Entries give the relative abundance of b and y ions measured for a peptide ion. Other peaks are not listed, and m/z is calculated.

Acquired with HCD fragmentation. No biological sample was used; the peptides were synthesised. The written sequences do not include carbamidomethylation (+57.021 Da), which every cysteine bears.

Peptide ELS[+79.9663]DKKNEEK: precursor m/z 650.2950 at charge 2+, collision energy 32
(147.1128 999) y1; (519.2409 909) y4; (276.1554 819) y2; (647.3359 689) y5; (388.2191 569) y6++; (775.4308 529) y6; (890.4578 320) y7; (445.7325 250) y7++; (243.1339 160) b2; (577.2422 130) b9++;
(405.1980 110) y3

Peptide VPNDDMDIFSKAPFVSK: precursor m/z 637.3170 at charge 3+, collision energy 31
(857.4113 999) y15++; (577.3344 846) y5; (234.1448 769) y2; (648.3715 743) y6; (863.4985 589) y8; (905.9376 487) y16++; (562.3292 461) y10++; (1010.5670 410) y9; (147.1128 333) y1; (800.3898 333) y14++;
(787.2927 307) b7; (505.7871 282) y9++; (776.4665 256) y7; (197.1284 231) b2; (742.8763 205) y13++; (333.2133 179) y3; (900.3768 179) b8; (432.2529 154) y8++; (685.3629 154) y12++; (388.7369 51) y7++;
(619.8426 51) y11++; (1238.6780 51) y11; (289.1708 26) y5++; (426.1983 26) b4

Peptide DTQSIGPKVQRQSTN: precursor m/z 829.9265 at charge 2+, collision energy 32
(1114.5963 999) y10; (772.4130 657) y14++; (432.1725 599) b4; (763.8997 428) b14++; (1057.5748 428) y9; (557.8018 342) y10++; (657.8599 257) y12++; (713.3759 257) b13++; (733.3588 257) y6; (345.1405 228) b3;
(605.8306 228) b11++; (832.4272 200) y7; (217.0819 171) b2; (614.3439 171) y11++; (721.8892 171) y13++; (1227.6804 171) y11; (133.0608 143) y1; (529.2911 143) y9++; (602.2780 143) b6; (1210.6538 143) b11;
(1314.7124 143) y12